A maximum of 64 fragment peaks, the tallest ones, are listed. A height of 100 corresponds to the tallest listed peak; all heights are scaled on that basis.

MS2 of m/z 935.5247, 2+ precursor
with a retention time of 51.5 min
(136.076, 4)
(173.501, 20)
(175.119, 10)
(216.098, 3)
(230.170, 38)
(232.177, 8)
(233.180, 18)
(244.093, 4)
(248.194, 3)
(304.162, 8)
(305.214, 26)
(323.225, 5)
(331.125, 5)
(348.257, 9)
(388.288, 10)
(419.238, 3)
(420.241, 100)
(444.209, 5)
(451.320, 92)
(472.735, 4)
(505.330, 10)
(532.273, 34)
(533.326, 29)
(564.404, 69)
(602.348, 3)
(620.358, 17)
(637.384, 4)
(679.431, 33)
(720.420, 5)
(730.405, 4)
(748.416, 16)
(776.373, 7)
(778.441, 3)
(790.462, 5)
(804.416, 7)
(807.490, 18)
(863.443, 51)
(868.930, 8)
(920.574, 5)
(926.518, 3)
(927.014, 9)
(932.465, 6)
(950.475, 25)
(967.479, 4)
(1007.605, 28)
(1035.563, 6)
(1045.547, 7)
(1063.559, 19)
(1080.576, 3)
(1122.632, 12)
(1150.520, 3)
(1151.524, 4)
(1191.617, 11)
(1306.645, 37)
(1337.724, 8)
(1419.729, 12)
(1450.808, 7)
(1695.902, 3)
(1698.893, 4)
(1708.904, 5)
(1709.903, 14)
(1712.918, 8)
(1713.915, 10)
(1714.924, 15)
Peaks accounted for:
  451.32 y1
  564.40 y2
  679.43 y3
  807.49 y4
  920.57 y5
  1007.61 y6
  1122.63 y7
  1337.72 y9
  1450.81 y10
  420.24 b1
  533.33 b2
  620.36 b3
  748.42 b4
  863.44 b5
  950.48 b6
  1063.56 b7
  1191.62 b8
  1306.65 b9
  1419.73 b10
  790.46 y4-NH3
  602.35 b3-H2O
  730.41 b4-H2O
  932.47 b6-H2O
  1045.55 b7-H2O
  505.33 a2
  720.42 a4
  1035.56 a7
  926.52 precursor-H2O++
  927.01 precursor-NH3++
  216.10 internal-SQ
  244.09 internal-QD
  331.13 internal-SQD
  444.21 internal-ISQD
  305.21 intact tag
Leading candidate: [TMTpro]-DISQDSLQDIK[TMTpro] - 0.99
Formula: C68[13C]14H138N16[15N]4O28
Error: +0.4 ppm
Explained intensity: 71%
Bonds covered: 10 of 10
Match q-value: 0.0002

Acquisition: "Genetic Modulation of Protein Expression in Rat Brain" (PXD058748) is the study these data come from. Species sampled: Rattus norvegicus. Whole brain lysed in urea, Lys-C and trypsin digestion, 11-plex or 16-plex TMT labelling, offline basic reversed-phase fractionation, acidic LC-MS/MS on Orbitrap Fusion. Recorded for this sample: material: whole brain. The peptides come from proteins digested with trypsin. Fragmentation: HCD; instrument: Orbitrap Fusion.